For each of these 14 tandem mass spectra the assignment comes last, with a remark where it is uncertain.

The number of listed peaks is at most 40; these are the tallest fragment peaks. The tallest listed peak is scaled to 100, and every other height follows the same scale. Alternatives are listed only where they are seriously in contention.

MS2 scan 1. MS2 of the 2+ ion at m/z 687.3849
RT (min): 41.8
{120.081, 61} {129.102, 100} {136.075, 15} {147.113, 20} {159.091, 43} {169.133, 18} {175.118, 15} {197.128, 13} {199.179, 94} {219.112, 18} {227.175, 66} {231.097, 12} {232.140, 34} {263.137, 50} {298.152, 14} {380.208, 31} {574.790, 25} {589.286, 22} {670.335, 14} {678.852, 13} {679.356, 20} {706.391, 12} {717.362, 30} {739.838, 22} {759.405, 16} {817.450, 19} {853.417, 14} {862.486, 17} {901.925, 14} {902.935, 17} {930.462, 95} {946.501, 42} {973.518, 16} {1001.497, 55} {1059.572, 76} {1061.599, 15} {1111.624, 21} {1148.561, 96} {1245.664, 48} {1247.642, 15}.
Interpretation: KWLETRPVTPF
Certainty: moderate
Other candidates: KWIETRPVTPF, very weak
These differ only by I and L, which have the same mass.
Observed mass: 1372.755 Da
Peak identities for the leading candidate: 263.137 is y2 +PF | 817.450 is y7 | 946.501 is y8 +E | 1059.572 is y9 +L | 1245.664 is y10 +W | 1111.624 is b9 | 298.152 is b2-17 | 120.081 is imm(F) | 159.091 is imm(W)

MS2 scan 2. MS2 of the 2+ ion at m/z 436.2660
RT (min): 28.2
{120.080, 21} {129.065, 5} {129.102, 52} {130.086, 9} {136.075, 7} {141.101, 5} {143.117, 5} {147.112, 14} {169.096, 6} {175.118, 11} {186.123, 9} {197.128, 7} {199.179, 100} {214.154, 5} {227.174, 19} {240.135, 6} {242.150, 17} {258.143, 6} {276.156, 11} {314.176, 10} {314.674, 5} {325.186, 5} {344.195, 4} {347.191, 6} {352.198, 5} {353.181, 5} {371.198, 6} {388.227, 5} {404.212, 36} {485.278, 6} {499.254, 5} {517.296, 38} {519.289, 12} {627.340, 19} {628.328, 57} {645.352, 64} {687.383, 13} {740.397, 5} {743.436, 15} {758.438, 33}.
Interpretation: LLQLGAEK
Certainty: very strong
Intensity explained: 75%; Cleavages seen: 7 of 7; From protein: Kinesin-like protein (bmk-1, G5ECF4); Observed mass: 870.517 Da
Peak identities: 147.112 is y1 +K | 276.156 is y2 +E | 347.191 is y3 +A | 404.212 is y4 +G | 517.296 is y5 +L | 645.352 is y6 +Q | 758.438 is y7 +L | 227.174 is b2 +LL | 129.102 is y1-18 | 130.086 is y1-17 | 258.143 is y2-18 | 627.340 is y6-18 | 628.328 is y6-17 | 314.176 is y6-18^2 | 199.179 is a2 | 129.065 is GA internal | 214.154 is LQ-28 internal | 242.150 is LQ internal

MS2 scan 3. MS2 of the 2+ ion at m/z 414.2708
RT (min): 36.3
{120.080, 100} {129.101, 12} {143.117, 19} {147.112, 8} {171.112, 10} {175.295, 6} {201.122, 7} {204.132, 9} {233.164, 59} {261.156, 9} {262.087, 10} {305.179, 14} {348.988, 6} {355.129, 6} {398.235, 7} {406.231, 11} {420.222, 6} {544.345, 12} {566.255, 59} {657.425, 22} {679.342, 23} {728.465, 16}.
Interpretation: VALNIAVK
Certainty: strong
Intensity explained: 24%; Cleavages seen: 5 of 7; From protein: CUB-like domain-containing protein (CELE_F35E12.2, O02355); Observed mass: 826.527 Da
Peak identities: 147.112 is y1 +K | 544.345 is y5 | 657.425 is y6 +L | 728.465 is y7 +A | 171.112 is b2 +VA | 398.235 is b4 +LN | 129.101 is y1-18 | 143.117 is a2

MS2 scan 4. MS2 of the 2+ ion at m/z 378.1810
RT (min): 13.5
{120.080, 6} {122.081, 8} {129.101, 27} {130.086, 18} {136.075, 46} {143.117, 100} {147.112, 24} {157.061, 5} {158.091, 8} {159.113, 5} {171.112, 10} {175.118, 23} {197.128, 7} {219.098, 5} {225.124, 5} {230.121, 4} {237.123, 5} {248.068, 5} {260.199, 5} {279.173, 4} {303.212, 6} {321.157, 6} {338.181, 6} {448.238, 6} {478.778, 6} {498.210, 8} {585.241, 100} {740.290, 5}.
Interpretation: unassigned
Observed mass: 754.347 Da

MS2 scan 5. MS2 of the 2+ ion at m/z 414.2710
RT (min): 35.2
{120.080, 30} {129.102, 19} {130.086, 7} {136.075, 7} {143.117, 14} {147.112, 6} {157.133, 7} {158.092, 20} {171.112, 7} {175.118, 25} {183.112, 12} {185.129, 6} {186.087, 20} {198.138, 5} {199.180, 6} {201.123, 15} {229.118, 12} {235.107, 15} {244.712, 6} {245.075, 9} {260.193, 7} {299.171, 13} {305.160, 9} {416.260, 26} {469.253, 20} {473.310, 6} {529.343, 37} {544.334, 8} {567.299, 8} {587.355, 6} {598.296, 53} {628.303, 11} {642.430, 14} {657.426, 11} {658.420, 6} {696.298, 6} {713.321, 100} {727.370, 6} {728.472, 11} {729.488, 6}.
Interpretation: no confident match
Observed mass: 826.527 Da

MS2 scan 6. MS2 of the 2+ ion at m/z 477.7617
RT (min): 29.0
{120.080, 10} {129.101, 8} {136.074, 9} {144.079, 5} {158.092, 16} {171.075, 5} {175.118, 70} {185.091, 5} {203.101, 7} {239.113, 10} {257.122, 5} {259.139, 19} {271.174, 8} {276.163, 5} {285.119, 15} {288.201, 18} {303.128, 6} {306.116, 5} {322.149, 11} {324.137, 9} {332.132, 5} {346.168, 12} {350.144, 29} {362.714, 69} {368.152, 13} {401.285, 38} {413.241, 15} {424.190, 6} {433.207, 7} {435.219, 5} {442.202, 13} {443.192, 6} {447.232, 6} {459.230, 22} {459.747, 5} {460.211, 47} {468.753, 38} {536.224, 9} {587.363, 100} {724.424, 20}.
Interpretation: ETHWILR
Certainty: very strong
Intensity explained: 65%; Cleavages seen: 6 of 6; From protein: Retinol dehydrogenase 12-like (dhs-1, P91013); Observed mass: 953.509 Da
Peak identities: 175.118 is y1 +R | 288.201 is y2 +L | 401.285 is y3 +I | 587.363 is y4 +W | 724.424 is y5 +H | 362.714 is y5^2 | 413.241 is y6^2 +T | 368.152 is b3 +ETH | 158.092 is y1-17 | 271.174 is y2-17 | 350.144 is b3-18 | 536.224 is b4-18 | 203.101 is a2 | 468.753 is p-18^2 | 239.113 is TH internal

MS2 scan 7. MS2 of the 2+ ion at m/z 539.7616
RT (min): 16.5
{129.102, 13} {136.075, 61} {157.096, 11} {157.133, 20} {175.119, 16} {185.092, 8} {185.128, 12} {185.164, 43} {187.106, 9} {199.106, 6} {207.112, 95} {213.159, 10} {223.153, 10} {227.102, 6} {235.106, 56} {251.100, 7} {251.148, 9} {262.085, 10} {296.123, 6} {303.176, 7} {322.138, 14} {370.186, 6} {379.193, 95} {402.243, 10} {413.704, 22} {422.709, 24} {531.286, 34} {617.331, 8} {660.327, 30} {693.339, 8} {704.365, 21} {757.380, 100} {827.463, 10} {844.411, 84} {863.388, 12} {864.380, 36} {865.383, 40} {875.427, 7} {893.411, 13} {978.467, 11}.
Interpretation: AYSPEEVQR
Certainty: very strong
Intensity explained: 69%; Cleavages seen: 7 of 8; From protein: E3 ubiquitin-protein ligase hecd-1 (hecd-1, V6CLA2); Observed mass: 1077.509 Da
Peak identities: 175.119 is y1 +R | 303.176 is y2 +Q | 402.243 is y3 +V | 531.286 is y4 +E | 660.327 is y5 +E | 757.380 is y6 +P | 379.193 is y6^2 | 844.411 is y7 +S | 422.709 is y7^2 | 235.106 is b2 +AY | 322.138 is b3 +S | 370.186 is y6-18^2 | 413.704 is y7-18^2 | 207.112 is a2 | 157.096 is SP-28 internal | 185.092 is SP internal | 199.106 is PE-28 internal | 227.102 is PE internal | 251.100 is YS internal | 136.075 is imm(Y)

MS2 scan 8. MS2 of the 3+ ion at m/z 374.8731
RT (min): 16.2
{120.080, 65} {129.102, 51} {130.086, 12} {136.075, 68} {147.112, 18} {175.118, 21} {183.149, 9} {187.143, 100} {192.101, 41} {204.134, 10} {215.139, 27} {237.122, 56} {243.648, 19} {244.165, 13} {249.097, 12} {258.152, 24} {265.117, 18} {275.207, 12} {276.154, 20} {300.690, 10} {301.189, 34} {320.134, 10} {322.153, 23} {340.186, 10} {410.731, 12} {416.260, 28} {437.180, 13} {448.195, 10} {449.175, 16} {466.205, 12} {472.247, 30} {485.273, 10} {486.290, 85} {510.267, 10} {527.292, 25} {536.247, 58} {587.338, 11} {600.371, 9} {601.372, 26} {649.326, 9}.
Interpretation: QHAELQQLR
Certainty: weak
Observed mass: 1121.597 Da
Peak identities: 175.118 is y1 +R | 416.260 is y3 +QL | 466.205 is b4 | 527.292 is y4-17 | 249.097 is b2-17 | 320.134 is b3-17 | 448.195 is b4-18 | 449.175 is b4-17

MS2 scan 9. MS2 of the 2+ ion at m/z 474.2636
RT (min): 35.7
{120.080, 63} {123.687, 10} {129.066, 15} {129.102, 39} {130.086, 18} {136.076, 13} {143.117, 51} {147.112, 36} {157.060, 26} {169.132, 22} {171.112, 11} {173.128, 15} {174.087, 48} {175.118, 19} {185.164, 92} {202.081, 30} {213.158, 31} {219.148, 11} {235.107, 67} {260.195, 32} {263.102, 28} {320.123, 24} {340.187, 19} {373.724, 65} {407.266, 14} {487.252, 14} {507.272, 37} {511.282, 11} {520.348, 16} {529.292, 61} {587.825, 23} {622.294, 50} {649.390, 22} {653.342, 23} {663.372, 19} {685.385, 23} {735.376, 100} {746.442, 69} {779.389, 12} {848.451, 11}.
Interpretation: NSPELFIK
Certainty: very strong
Intensity explained: 38%; Cleavages seen: 6 of 7; From protein: Guanine nucleotide exchange factor subunit R06F6.8 (R06F6.8, Q09417); Observed mass: 946.513 Da
Peak identities: 147.112 is y1 +K | 260.195 is y2 +I | 407.266 is y3 +F | 520.348 is y4 +L | 649.390 is y5 +E | 746.442 is y6 +P | 373.724 is y6^2 | 202.081 is b2 +NS | 129.102 is y1-18 | 130.086 is y1-17 | 174.087 is a2 | 340.187 is PEL internal | 487.252 is PELF internal | 120.080 is imm(F)

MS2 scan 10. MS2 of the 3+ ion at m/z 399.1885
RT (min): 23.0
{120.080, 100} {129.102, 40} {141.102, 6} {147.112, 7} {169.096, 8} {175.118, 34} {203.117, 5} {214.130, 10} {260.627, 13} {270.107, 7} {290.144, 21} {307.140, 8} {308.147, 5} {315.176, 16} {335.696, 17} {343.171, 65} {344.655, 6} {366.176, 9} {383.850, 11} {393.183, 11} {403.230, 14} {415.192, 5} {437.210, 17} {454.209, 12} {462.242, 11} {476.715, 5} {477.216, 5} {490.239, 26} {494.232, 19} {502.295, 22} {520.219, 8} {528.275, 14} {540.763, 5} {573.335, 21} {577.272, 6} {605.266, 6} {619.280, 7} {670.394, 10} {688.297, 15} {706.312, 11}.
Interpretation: no confident match
Observed mass: 1194.544 Da

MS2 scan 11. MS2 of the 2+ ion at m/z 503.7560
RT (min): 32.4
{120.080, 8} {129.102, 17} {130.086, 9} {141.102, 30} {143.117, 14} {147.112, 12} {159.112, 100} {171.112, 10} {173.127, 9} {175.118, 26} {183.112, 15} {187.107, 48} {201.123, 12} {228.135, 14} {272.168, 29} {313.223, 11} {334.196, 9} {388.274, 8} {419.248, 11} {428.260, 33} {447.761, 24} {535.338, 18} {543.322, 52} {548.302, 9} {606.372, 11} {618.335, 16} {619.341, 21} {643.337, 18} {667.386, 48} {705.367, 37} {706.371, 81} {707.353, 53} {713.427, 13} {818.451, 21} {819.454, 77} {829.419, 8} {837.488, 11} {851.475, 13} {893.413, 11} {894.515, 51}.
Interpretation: LWDNALM[Oxidation]K
Certainty: weak
Observed mass: 1005.497 Da
Peak identities: 147.112 is y1 +K | 707.353 is y6 | 893.413 is y7 +W | 129.102 is y1-18 | 130.086 is y1-17 | 643.337 is y6-64 | 829.419 is y7-64

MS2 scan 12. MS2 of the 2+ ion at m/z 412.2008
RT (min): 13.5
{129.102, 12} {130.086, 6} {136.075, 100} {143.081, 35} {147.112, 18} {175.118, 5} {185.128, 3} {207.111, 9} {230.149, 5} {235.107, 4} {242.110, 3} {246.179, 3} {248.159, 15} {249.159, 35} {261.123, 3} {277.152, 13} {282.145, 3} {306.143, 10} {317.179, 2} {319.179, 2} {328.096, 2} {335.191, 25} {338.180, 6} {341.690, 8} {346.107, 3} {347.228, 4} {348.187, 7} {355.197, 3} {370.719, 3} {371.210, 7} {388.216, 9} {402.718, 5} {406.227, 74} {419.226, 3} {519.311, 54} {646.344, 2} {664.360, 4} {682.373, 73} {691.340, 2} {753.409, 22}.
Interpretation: unidentified
Observed mass: 822.387 Da

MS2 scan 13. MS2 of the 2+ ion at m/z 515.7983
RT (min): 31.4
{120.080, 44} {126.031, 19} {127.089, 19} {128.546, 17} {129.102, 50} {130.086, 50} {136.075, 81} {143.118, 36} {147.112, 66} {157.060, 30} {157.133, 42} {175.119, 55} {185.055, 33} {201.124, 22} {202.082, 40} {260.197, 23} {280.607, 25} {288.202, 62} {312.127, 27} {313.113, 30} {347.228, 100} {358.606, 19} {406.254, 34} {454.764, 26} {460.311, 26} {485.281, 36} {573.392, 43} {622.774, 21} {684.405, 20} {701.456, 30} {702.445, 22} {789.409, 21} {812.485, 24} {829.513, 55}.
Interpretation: SNQQLISLK
Certainty: very strong
Intensity explained: 52%; Cleavages seen: 7 of 8; From protein: Septin and tuftelin-interacting protein 1 homolog (stip-1, Q17784); Observed mass: 1029.582 Da
Peak identities: 147.112 is y1 +K | 260.197 is y2 +L | 347.228 is y3 +S | 460.311 is y4 +I | 573.392 is y5 +L | 701.456 is y6 +Q | 829.513 is y7 +Q | 202.082 is b2 +SN | 129.102 is y1-18 | 130.086 is y1-17 | 812.485 is y7-17 | 406.254 is y7-18^2 | 185.055 is b2-17 | 312.127 is b3-18 | 313.113 is b3-17 | 201.124 is IS internal

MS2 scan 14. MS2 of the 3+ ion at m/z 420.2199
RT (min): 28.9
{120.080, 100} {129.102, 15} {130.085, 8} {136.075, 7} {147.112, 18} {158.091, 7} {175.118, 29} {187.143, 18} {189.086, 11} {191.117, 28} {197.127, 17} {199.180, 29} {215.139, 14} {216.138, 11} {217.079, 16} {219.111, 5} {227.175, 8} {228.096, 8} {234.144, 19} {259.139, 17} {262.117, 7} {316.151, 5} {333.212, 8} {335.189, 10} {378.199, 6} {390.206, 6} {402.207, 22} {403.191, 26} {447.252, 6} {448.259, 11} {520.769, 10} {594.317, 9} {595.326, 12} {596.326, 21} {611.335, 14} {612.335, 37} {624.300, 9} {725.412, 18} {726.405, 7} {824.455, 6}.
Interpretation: AFSEVLHNVDK
Certainty: moderate
Observed mass: 1257.638 Da
Peak identities: 147.112 is y1 +K | 824.455 is y7 | 520.769 is y9^2 +SE | 219.111 is b2 +AF | 129.102 is y1-18 | 130.085 is y1-17 | 191.117 is a2 | 316.151 is SEV internal | 120.080 is imm(F)

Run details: Derived from Caenorhabditis elegans. Protein digestion was performed with trypsin. The fragmentation method was HCD, and the measurements were made on Orbitrap Exploris 480.